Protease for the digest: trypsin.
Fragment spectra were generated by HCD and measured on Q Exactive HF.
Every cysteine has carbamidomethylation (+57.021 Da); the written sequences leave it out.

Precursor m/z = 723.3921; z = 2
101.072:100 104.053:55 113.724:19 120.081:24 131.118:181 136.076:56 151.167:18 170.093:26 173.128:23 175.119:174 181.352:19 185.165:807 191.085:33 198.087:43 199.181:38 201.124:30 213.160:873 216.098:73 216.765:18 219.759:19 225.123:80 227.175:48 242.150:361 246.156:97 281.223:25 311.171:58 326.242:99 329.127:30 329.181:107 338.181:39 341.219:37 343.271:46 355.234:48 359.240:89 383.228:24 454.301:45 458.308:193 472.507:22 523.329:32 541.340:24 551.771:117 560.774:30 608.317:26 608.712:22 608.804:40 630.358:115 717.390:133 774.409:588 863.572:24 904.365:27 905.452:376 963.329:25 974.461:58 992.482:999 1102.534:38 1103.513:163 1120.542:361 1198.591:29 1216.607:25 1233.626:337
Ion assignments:
y1 +R	175.119
y2 +A	246.156
y3 +L	359.240
y4 +V	458.308
y6 +GD	630.358
y7 +S	717.390
y8 +G	774.409
y9 +M	905.452
y10 +S	992.482
y11 +Q	1120.542
y11²⁺	560.774
y12 +L	1233.626
b2 +VI	213.160
b3 +L	326.242
b4 +Q	454.301
b5 +S	541.340
y11-H2O	1102.534
y11-NH3	1103.513
y11-H2O²⁺	551.771
y12-NH3	1216.607
y12-H2O²⁺	608.317
y12-NH3²⁺	608.804
b5-H2O	523.329
a2	185.165
internal-QS-H2O	198.087
internal-IL-CO	199.181
internal-QS	216.098
internal-IL	227.175
internal-LQ	242.150
internal-LQS-H2O	311.171
internal-LQS	329.181
internal-ILQ	355.234
imm. Q	101.072
imm. M	104.053
Sequences that fit:
- VILQSMGSGDVLAR (very high, 99%)
Elemental formula: C61H108N18O20S
Calculated mass: 1444.7708 Da
Explained intensity: 88%
Cleavages seen: 11 of 13
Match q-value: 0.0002
Observed mass: 1444.770 Da
Residues whose order the peaks leave open: V1-I2, G9-D10